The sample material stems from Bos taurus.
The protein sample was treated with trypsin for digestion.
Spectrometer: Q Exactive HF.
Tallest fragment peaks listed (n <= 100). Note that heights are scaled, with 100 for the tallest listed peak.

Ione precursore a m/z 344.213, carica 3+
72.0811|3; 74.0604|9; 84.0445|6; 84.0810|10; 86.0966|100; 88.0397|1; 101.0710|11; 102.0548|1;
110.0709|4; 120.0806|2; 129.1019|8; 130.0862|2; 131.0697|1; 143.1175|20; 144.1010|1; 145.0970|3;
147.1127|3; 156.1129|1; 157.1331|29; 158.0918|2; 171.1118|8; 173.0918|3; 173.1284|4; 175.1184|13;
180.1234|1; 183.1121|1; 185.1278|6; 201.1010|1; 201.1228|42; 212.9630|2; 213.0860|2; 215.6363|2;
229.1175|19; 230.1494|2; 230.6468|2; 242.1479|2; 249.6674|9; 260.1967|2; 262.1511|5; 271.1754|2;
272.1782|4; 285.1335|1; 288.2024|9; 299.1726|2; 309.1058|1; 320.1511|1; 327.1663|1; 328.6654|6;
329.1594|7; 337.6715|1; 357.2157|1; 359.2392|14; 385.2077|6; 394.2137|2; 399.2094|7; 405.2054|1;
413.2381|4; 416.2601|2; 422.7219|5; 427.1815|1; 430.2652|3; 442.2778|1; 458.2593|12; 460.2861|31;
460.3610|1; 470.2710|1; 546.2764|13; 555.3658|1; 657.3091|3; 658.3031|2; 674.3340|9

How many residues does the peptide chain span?
9 residues long.

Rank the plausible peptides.
1. TKDIITAIR	firm, 99%

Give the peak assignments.
a1 = 74.0604 | imm. K-NH3 = 84.0810 | imm. L/I = 86.0966 | imm. D = 88.0397 | y1-NH3 = 158.0918 | b3^2 = 173.0918 | y1 = 175.1184 | y3^2 = 180.1234 | internal-DI-CO = 201.1228 | internal-DI = 229.1175 | b2 = 230.1494 | y4^2 = 230.6468 | y2-NH3 = 271.1754 | y2 = 288.2024 | b3-H2O = 327.1663 | y3 = 359.2392 | a4 = 430.2652 | y4-H2O = 442.2778 | b4 = 458.2593 | y4 = 460.2861
Likely co-fragmented peptide: ALGLQFHSR (3+), giving b2 = 185.1278 | b3 = 242.1479 | y2 = 262.1511 | y3 = 399.2094 | y4 = 546.2764 | y5 = 674.3340